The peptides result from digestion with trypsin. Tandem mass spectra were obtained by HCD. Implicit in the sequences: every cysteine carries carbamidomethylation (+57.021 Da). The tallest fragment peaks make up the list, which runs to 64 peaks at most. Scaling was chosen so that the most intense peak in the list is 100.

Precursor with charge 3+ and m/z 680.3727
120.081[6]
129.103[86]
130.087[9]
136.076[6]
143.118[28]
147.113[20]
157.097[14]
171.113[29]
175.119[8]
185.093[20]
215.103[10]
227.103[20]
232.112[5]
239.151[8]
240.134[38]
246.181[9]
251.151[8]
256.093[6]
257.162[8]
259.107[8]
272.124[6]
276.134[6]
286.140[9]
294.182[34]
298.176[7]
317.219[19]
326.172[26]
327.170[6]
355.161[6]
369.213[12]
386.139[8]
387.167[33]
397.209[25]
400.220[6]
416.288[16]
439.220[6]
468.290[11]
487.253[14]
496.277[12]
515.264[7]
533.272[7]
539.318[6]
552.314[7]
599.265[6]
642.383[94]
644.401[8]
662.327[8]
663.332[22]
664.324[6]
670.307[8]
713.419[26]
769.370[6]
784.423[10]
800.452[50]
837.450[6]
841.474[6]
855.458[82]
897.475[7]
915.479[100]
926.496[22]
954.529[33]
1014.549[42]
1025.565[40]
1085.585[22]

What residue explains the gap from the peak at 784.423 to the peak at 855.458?
The gap equals 71.035 and corresponds to alanine (A), which has a residue mass of 71.037.

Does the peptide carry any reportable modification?
No, there is none to report.

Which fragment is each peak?
147.11,y1+
246.18,y2+
317.22,y3+
416.29,y4+
642.38,y6+
713.42,y7+
800.45,y8+
915.48,y9+
1014.55,y10+
1085.59,y11+
185.09,b2+
272.12,b3+
487.25,b5+
784.42,b8+
855.46,b9+
954.53,b10+
1025.57,b11+
897.48,b19++
129.10,y1-H2O+
130.09,y1-NH3+
327.17,b7-H2O++
837.45,b9-H2O+
157.10,a2+
143.12,internal-AV-CO
171.11,internal-AV
215.10,internal-VD
227.10,internal-PE
286.14,internal-AVD
298.18,internal-PSL
326.17,internal-PEV
369.21,internal-PSLA
397.21,internal-APEV
400.22,internal-PSSK
496.28,internal-PEVAV
539.32,internal-PSLAVA

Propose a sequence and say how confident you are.
- SPSSKPSLAVAVDSAPEVAVK (almost certain, 99%)